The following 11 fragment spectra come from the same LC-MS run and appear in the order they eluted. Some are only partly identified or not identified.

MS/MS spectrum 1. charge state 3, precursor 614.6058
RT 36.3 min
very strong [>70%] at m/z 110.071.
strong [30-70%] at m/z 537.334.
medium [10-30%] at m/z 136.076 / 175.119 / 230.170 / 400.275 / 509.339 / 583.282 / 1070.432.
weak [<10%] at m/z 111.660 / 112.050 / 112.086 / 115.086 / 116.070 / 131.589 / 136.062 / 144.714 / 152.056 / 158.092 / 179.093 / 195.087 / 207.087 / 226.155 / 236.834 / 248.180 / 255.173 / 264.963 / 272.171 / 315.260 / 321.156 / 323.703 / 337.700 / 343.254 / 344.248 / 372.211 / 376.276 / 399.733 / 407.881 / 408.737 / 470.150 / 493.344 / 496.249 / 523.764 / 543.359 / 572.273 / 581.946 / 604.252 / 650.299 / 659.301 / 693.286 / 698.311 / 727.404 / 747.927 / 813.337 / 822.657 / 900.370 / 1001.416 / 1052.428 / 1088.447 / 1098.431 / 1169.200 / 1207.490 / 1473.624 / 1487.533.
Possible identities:
* [+229.1629]-IGHHS[+79.9663]TSDDSSAYR [0.99]
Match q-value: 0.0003; Organism: Homo sapiens
Assigned peaks: imm. H = 110.071, b3 = 537.334, tag ion = 230.170, a3 = 509.339, b2 = 400.275, y1 = 175.119, y5 = 583.282, imm. Y = 136.076, y10-H3PO4 = 1070.432, b1 = 343.254, a1 = 315.260, y6 = 698.311, b5-H3PO4++ = 372.211, y2-NH3 = 321.156, y8 = 900.370, y7 = 813.337, y11-H3PO4++ = 604.252, y1-NH3 = 158.092, b8-H3PO4++ = 523.764, y9 = 1001.416, precursor-H3PO4+++ = 581.946, imm. R-NH3 = 112.086, y11-H3PO4 = 1207.490, internal GH = 195.087, y4 = 496.249, b4++ = 337.700

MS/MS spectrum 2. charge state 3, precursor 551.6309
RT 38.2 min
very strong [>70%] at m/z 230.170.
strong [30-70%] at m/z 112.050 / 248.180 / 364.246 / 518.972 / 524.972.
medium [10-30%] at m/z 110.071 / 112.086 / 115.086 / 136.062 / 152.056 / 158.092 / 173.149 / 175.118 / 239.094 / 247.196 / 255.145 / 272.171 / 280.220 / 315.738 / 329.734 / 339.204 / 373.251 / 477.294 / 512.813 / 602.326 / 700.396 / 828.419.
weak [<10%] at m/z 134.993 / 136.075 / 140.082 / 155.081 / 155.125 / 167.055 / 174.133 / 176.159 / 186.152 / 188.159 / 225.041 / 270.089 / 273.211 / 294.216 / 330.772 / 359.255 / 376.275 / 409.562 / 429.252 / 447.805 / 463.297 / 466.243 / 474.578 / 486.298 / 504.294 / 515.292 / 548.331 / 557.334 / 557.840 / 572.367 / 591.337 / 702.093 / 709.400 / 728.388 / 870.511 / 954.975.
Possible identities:
* [+229.1629]-K[+229.1629]AS[+79.9663]PEAASTPR [0.99]
Organism: Homo sapiens
Assigned peaks: tag ion = 230.170, b3-H3PO4++ = 364.246, precursor-H3PO4+++ = 518.972, y1 = 175.118, y8 = 828.419, y2-NH3 = 255.145, y2 = 272.171, y1-NH3 = 158.092, imm. R-NH3 = 112.086, b5-H3PO4++ = 477.294, b6-H3PO4++ = 512.813, y6 = 602.326, b2++ = 329.734, b1++ = 294.216, b7-H3PO4++ = 548.331

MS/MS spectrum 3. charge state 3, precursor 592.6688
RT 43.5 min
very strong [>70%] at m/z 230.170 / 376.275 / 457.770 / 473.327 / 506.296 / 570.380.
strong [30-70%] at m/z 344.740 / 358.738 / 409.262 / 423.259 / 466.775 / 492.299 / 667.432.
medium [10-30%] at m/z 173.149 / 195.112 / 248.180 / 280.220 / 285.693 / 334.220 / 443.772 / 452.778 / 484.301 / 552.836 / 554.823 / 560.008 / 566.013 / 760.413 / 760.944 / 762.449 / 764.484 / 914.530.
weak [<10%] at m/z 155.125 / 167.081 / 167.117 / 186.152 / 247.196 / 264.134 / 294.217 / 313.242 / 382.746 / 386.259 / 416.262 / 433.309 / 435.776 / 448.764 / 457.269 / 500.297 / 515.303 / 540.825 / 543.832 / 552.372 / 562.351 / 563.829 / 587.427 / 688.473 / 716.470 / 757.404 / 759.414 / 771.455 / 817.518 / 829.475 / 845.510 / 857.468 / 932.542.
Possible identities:
* [+229.1629]-K[+229.1629]EES[+79.9663]PPPPK[+229.1629] [0.99]
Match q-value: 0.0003; Organism: Homo sapiens
Assigned peaks: b4-H3PO4++ = 457.770, y3 = 570.380, y2 = 473.327, y1 = 376.275, tag ion = 230.170, b5-H3PO4++ = 506.296, y4 = 667.432, b3++ = 423.259, b2++ = 358.738, precursor-H3PO4+++ = 560.008, y5 = 764.484, y3++ = 285.693, b4-H3PO4 = 914.530, y4++ = 334.220, b6-H3PO4++ = 554.823, internal PP = 195.112, internal PP-CO = 167.117, b1++ = 294.217, b1 = 587.427, b2 = 716.470, b3 = 845.510, y3-H2O = 552.372, y5++ = 382.746, a3 = 817.518, a2 = 688.473

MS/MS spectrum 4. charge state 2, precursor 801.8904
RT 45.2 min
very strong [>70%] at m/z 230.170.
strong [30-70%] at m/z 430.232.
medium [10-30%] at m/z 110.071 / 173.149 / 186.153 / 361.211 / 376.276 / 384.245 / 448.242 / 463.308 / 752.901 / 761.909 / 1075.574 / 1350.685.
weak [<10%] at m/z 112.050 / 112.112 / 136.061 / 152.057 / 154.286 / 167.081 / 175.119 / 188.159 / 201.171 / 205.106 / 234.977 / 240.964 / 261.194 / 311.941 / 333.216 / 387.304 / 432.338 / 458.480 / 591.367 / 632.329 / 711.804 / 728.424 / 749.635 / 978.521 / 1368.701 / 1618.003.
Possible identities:
* [+229.1629]-MS[+79.9663]PSYHQSK[+229.1629] [0.95]
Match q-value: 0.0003; Organism: Homo sapiens
Assigned peaks: tag ion = 230.170, b2-H3PO4 = 430.232, b1 = 361.211, precursor-H3PO4++ = 752.901, y7 = 1075.574, y1 = 376.276, y2 = 463.308, imm. H = 110.071, y4 = 728.424, a1 = 333.216, y3 = 591.367, y6 = 978.521

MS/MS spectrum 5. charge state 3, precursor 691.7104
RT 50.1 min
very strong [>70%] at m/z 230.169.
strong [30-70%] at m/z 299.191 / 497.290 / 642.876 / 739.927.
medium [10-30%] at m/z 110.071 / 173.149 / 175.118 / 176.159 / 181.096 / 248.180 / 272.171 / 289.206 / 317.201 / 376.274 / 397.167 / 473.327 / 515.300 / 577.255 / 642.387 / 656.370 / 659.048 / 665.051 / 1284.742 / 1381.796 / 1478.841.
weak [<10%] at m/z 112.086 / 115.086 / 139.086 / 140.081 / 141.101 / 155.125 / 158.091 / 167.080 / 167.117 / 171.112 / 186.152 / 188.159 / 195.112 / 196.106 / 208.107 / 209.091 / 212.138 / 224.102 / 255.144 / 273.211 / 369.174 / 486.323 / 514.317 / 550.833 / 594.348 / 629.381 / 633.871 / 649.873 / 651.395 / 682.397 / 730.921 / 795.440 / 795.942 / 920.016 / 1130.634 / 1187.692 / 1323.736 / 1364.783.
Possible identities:
* [+229.1629]-S[+79.9663]PTPPPSSK[+229.1629]PSSIPR [0.90]
* [+229.1629]-SPT[+79.9663]PPPSSK[+229.1629]PSSIPR [0.05]
These differ only in where the modification sits.
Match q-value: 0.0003; Organism: Homo sapiens
Assigned peaks, taking the likeliest candidate: tag ion = 230.169, y12++ = 739.927, b3-H3PO4 = 497.290, y10++ = 642.876, y10 = 1284.742, y11 = 1381.796, y1 = 175.118, y6 = 656.370, b1 = 397.167, b3-H2O = 577.255, precursor-H3PO4+++ = 659.048, y12 = 1478.841, y2 = 272.171, y2-NH3 = 255.144, y11-H2O++ = 682.397, imm. R-NH3 = 112.086, b12-H3PO4++ = 795.942, y8++ = 550.833, internal PSSK[+229.1629] = 629.381, y9++ = 594.348, y12-H2O++ = 730.921, y1-NH3 = 158.091, y9 = 1187.692, y10-H2O++ = 633.871, a1 = 369.174

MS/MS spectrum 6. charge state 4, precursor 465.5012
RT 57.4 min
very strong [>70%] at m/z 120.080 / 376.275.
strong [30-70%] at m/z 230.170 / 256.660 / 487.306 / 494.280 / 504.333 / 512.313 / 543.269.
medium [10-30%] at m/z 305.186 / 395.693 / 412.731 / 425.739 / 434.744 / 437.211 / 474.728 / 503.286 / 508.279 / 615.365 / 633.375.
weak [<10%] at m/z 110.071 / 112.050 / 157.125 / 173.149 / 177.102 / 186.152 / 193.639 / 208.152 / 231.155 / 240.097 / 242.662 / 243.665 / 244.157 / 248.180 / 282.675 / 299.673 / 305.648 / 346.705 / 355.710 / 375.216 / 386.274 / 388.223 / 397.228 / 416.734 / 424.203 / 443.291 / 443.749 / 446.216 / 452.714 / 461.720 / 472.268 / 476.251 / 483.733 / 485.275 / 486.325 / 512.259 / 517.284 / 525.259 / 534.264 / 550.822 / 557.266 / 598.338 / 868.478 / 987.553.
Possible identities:
* [+229.1629]-RGS[+79.9663]PTTGFIEQK[+229.1629] [0.99]
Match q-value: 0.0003; Organism: Homo sapiens
Assigned peaks: imm. F = 120.080, y1 = 376.275, tag ion = 230.170, b3-H3PO4 = 512.313, y2 = 504.333, y2-NH3 = 487.306, b3-H3PO4++ = 256.660, b7-H3PO4++ = 434.744, y3 = 633.375, b7-H2O++ = 474.728, b5-H2O++ = 395.693, y3-H2O = 615.365, b8-H3PO4++ = 508.279, b4-H3PO4++ = 305.186, b3++ = 305.648, b8++ = 557.266, b7++ = 483.733, y2-NH3++ = 244.157, b6-H2O++ = 446.216, b7-H3PO4 = 868.478, b5-H3PO4++ = 355.710, y2-H2O = 486.325, b1++ = 193.639, b2 = 443.291, b1 = 386.274

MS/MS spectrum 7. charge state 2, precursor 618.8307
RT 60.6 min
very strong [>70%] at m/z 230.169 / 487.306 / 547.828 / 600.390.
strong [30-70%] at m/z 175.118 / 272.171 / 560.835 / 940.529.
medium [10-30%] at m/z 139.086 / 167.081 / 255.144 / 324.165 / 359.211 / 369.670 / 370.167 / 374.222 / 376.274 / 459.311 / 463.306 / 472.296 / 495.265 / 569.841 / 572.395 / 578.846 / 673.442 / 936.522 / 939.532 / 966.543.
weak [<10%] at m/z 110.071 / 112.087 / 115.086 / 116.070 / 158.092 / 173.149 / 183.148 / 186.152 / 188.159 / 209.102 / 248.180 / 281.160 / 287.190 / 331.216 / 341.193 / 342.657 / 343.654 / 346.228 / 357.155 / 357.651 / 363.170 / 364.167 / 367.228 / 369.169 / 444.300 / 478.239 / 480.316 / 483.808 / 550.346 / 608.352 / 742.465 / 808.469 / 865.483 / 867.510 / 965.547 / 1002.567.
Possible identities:
* [+229.1629]-GSLLPTS[+79.9663]PR [0.95]
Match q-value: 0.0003
Assigned peaks: b3 = 487.306, b4 = 600.390, tag ion = 230.169, y2 = 272.171, y1 = 175.118, b2 = 374.222, a3 = 459.311, a4 = 572.395, precursor-H3PO4++ = 569.841, y2-NH3 = 255.144, a2 = 346.228, y1-NH3 = 158.092, b1 = 287.190, imm. R-NH3 = 112.087, b7-H3PO4 = 867.510, y3-H3PO4 = 341.193

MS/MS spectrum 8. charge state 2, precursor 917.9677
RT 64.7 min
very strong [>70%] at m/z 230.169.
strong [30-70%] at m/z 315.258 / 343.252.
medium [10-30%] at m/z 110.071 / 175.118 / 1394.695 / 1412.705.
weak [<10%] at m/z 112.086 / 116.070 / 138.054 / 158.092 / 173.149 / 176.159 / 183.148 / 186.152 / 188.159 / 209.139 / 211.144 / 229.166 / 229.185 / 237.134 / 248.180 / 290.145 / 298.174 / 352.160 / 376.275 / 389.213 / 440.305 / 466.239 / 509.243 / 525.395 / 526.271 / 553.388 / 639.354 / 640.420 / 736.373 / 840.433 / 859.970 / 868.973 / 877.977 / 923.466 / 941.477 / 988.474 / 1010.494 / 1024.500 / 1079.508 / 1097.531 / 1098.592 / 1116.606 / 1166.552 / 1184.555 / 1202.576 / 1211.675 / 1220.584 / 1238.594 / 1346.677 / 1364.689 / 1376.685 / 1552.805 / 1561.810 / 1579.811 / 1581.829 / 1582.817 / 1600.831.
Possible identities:
* [+229.1629]-LPISSS[+79.9663]TSNLHVDR [0.65]
* [+229.1629]-LPISS[+79.9663]STSNLHVDR [0.25]
* [+229.1629]-LPISSST[+79.9663]SNLHVDR [0.10]
These differ only in where the modification sits.
Organism: Homo sapiens
Assigned peaks, taking the likeliest candidate: tag ion = 230.169, a1 = 315.258, b1 = 343.252, y1 = 175.118, y13-H3PO4 = 1394.695, imm. H = 110.071, internal PI-CO = 183.148, precursor-H3PO4++ = 868.973, y11-H3PO4 = 1184.555, y4 = 526.271, b3 = 553.388, y8 = 941.477, internal PI = 211.144, internal HV = 237.134, y10-H3PO4 = 1097.531, y3 = 389.213, b4 = 640.420, b2 = 440.305, a3 = 525.395, y2 = 290.145, y5 = 639.354, y4-NH3 = 509.243, y7 = 840.433, y9-H3PO4 = 1010.494, internal PIS = 298.174, y1-NH3 = 158.092, y6-NH3 = 736.373, b9-H3PO4 = 1098.592, internal HV-CO = 209.139, internal HVD = 352.160, imm. R-NH3 = 112.086, b10-H3PO4 = 1211.675, y8-H2O = 923.466

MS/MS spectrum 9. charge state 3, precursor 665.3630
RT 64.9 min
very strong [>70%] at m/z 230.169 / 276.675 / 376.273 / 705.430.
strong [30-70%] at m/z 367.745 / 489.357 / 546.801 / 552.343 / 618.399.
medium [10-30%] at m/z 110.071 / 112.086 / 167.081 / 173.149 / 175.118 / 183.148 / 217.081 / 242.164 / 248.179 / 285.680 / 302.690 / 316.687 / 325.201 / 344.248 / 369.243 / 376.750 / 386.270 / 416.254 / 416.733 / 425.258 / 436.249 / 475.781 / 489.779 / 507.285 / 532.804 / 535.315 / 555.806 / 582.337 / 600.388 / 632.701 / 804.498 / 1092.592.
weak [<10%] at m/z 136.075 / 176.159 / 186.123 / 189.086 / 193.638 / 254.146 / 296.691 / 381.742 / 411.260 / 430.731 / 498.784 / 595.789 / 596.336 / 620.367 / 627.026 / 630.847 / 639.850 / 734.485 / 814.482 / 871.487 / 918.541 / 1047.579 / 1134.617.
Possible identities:
* [+229.1629]-RPS[+79.9663]PLSENVSELK[+229.1629] [0.99]
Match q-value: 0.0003; Organism: Homo sapiens
Assigned peaks: y4 = 705.430, tag ion = 230.169, y1 = 376.273, b3-H3PO4++ = 276.675, b8-H3PO4++ = 546.801, y2 = 489.357, b3-H3PO4 = 552.343, y3 = 618.399, b1 = 386.270, b7-H3PO4++ = 489.779, b2++ = 242.164, b4-H3PO4++ = 325.201, b8-H3PO4 = 1092.592, y5 = 804.498, precursor-H3PO4+++ = 632.701, internal SE = 217.081, b6-H3PO4++ = 425.258, y3-H2O = 600.388, imm. R-NH3 = 112.086, b5-H3PO4++ = 381.742, y6 = 918.541, b5++ = 430.731, b10-H3PO4++ = 639.850, b1++ = 193.638, b8++ = 595.789, internal SE-CO = 189.086, b9-H3PO4++ = 596.336, y7 = 1047.579, y8 = 1134.617

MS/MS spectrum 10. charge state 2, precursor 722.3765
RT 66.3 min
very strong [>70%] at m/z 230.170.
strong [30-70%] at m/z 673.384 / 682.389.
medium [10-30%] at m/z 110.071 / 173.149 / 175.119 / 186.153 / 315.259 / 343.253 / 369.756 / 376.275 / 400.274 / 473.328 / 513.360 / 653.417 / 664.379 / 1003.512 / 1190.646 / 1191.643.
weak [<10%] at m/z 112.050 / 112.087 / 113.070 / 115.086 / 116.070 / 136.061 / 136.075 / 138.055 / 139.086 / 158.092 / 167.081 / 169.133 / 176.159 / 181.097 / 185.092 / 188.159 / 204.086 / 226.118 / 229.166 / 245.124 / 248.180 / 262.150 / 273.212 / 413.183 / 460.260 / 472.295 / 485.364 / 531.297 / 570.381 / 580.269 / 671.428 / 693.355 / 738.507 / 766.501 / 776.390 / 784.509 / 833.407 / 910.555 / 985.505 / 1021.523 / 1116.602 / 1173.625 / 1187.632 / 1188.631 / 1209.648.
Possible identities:
* [+229.1629]-LGLGT[+79.9663]ISGSSSR [0.80]
* [+229.1629]-LGLGTIS[+79.9663]GSSSR [0.15]
These differ only in where the modification sits.
Organism: Homo sapiens
Assigned peaks, taking the likeliest candidate: tag ion = 230.170, precursor-H3PO4++ = 673.384, y1 = 175.119, a1 = 315.259, b1 = 343.253, y11-H3PO4 = 1003.512, b2 = 400.274, b5-H3PO4 = 653.417, b3 = 513.360, a3 = 485.364, y1-NH3 = 158.092, imm. R-NH3 = 112.087, y9-H3PO4 = 833.407, b4 = 570.381, y7 = 693.355, y6 = 580.269, b8-H3PO4 = 910.555, y8-H3PO4 = 776.390, b6-H3PO4 = 766.501, y2-NH3 = 245.124, y2 = 262.150

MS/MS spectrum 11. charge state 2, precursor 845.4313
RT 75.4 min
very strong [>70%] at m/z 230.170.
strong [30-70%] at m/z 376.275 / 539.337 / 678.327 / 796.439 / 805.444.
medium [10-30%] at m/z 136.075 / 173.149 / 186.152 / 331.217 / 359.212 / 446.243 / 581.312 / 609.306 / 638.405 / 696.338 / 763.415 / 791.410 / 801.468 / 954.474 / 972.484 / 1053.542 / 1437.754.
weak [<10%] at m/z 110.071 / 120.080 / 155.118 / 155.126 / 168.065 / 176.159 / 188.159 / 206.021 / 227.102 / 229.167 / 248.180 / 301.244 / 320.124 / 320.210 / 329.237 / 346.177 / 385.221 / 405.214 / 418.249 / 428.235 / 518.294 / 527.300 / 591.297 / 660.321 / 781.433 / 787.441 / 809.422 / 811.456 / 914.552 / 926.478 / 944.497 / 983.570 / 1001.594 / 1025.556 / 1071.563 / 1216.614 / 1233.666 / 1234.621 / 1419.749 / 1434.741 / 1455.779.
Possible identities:
* [+229.1629]-ESYS[+79.9663]IYVYK[+229.1629] [0.99]
Assigned peaks: tag ion = 230.170, precursor-H3PO4++ = 796.439, y2 = 539.337, y1 = 376.275, b4-H3PO4 = 678.327, b1 = 359.212, b6-H3PO4 = 954.474, b5-H3PO4 = 791.410, y4 = 801.468, b2 = 446.243, a1 = 331.217, y3 = 638.405, b7-H3PO4 = 1053.542, b3 = 609.306, imm. Y = 136.075, a3 = 581.312, y6-H3PO4 = 983.570, a2 = 418.249, y5 = 914.552, y8-H3PO4 = 1233.666, b2-H2O = 428.235, b8-H3PO4 = 1216.614, b3-H2O = 591.297

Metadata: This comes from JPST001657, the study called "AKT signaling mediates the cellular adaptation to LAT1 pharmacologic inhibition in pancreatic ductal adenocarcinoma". Sample organism: Homo sapiens. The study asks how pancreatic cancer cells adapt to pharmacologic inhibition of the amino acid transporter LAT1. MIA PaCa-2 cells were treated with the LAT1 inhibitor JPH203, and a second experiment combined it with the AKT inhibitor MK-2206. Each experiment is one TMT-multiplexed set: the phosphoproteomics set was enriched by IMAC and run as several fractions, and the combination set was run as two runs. Digestion: trypsin. Instrument: Q Exactive.